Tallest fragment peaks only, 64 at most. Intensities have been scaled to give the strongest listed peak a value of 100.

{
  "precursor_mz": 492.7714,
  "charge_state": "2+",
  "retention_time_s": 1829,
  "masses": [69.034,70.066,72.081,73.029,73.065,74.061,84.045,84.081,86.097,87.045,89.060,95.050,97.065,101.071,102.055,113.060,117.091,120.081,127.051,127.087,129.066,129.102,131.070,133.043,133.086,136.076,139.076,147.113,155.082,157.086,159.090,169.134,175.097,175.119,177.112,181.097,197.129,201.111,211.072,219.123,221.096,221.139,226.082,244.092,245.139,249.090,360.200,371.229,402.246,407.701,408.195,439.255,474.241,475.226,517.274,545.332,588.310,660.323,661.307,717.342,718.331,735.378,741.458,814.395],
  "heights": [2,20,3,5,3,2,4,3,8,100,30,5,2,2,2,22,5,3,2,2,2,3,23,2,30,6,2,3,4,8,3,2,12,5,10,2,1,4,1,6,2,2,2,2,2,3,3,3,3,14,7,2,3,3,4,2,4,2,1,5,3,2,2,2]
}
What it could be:
1. ENPVVVAEK (0.85)
Elemental formula: C43H73N11O15; Calculated mass: 983.5288 Da; Explained intensity: 11%; Backbone bonds with an ion: 3 of 8; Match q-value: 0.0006; Precursor neutral mass: 983.528 Da; Order not fixed by the main ion series: E1-N2, P3-V4, V5-E8
Fragment ions: 70.066 = Imm-P, 84.045 = Imm-E-H2O, 371.229 = y7++, 147.113 = y1, 72.081 = Imm-V, 129.102 = y1-H2O, 84.081 = Imm-K-NH3, 102.055 = a1, 226.082 = b2-H2O, 244.092 = b2, 741.458 = y7, 545.332 = y5
Likely also present: GDPGWNGQR, charge 2, m/z 493.73; its peaks: 175.119 = y1, 360.200 = y3, 474.241 = y4, 660.323 = y5, 717.342 = y6, 814.395 = y7

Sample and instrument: Sampled organism(s): Homo sapiens. Proteins were cut into peptides with trypsin. The fragmentation method was HCD, and the measurements were made on Q Exactive HF.